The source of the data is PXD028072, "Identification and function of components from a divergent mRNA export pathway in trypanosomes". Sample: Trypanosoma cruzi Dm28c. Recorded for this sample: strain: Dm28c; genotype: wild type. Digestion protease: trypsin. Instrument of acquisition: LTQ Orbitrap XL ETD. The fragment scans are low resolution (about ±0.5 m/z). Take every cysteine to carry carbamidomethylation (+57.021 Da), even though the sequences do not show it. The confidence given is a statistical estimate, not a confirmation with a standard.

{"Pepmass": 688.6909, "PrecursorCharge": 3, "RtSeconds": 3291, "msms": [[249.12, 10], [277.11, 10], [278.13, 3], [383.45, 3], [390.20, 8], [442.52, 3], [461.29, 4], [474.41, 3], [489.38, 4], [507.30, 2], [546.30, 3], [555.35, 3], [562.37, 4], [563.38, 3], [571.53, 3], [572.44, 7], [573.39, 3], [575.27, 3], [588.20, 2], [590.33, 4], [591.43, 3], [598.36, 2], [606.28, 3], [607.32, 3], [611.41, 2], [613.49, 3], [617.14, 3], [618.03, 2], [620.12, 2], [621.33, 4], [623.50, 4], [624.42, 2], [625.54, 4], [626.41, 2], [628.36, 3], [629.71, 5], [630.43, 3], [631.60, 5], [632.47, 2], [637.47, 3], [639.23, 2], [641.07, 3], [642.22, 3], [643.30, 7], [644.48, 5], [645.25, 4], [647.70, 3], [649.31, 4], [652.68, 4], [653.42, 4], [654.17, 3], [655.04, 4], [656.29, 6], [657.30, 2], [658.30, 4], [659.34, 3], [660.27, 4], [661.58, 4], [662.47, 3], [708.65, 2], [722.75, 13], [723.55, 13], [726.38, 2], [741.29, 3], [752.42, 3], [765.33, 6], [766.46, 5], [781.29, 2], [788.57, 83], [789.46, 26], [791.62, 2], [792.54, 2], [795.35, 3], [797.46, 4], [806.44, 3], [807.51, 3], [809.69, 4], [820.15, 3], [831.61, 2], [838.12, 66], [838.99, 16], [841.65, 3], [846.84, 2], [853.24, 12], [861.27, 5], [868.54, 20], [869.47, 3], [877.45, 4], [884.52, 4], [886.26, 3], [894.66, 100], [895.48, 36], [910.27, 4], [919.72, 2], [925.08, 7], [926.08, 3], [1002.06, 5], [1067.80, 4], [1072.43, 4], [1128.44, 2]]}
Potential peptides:
1) YILVMDADLQHPPEAVPR - 99%
PTMs: none | Elemental formula: C93H146N24O27S | Calculated mass: 2063.0510 Da | Explained intensity: 43% | Cleavages seen: 6 of 17 | From protein: Dolichol-phosphate mannosyltransferase subunit 1 (TCDM_01225, V5C000) | Position in protein: 92-109 | Protein's organism: Trypanosoma cruzi | Residues whose order the peaks leave open: Y1-I2, D6-A7, D8-H11, P12-R18
Labelled peaks: 249.12 [a2], 277.11 [b2], 390.20 [b3], 489.38 [b4], 722.75 [y13²⁺], 765.33 [y7], 788.57 [y14²⁺], 806.44 [b7], 838.12 [y15²⁺], 894.66 [y16²⁺]